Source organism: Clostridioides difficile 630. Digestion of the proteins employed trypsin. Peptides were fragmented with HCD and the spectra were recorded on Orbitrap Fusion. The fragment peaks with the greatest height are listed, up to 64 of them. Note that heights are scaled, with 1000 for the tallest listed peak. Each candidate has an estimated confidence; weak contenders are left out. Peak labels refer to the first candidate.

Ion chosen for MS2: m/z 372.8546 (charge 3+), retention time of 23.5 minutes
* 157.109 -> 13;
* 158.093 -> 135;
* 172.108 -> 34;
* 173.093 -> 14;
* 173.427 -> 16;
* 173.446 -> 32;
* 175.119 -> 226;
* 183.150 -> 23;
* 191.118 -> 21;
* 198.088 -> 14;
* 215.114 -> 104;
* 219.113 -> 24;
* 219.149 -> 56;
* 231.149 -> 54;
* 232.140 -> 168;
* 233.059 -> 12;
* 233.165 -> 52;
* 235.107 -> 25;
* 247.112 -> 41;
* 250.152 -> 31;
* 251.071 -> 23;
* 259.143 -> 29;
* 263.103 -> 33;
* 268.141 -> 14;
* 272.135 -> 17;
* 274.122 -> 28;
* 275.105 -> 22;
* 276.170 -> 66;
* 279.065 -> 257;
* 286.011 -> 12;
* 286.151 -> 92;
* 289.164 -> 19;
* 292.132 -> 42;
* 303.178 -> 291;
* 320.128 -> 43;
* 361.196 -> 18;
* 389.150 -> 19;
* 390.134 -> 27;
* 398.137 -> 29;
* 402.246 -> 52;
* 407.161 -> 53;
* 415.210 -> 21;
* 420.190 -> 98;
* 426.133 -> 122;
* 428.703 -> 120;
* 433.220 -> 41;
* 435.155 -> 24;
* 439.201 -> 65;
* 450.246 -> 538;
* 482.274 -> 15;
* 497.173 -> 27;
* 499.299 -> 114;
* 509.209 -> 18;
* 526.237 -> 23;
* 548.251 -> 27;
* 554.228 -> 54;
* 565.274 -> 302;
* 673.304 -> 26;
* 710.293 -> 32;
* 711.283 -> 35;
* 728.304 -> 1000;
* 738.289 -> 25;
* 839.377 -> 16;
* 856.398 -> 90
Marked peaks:
y1-H2O 157.109
y1-NH3 158.093
y1 175.119
FA-CO internal 191.118
y2-NH3 215.114
FA internal 219.113
y2 232.140
a2 233.165
DF-CO internal 235.107
M(diox)D-CO internal 251.071
DF internal 263.103
FK internal 276.170
M(diox)D internal 279.065
y3-NH3 286.151
KM(diox) internal 292.132
y3 303.178
KM(diox)D internal 407.161
y7-NH3²⁺ 420.190
M(diox)DF internal 426.133
y7²⁺ 428.703
y4-NH3 433.220
FKM(diox) internal 439.201
y4 450.246
M(diox)DFA internal 497.173
y5-NH3 548.251
FKM(diox)D internal 554.228
y5 565.274
y6-H2O 710.293
y6-NH3 711.283
y6 728.304
y7-NH3 839.377
y7 856.398
Best match: IFKM(diox)DFAGR
Reliability: fairly confident
Mods: dioxidation on M4
Formula: C50H77N13O14S
Precursor error: -1.2 ppm
Explained intensity: 82%
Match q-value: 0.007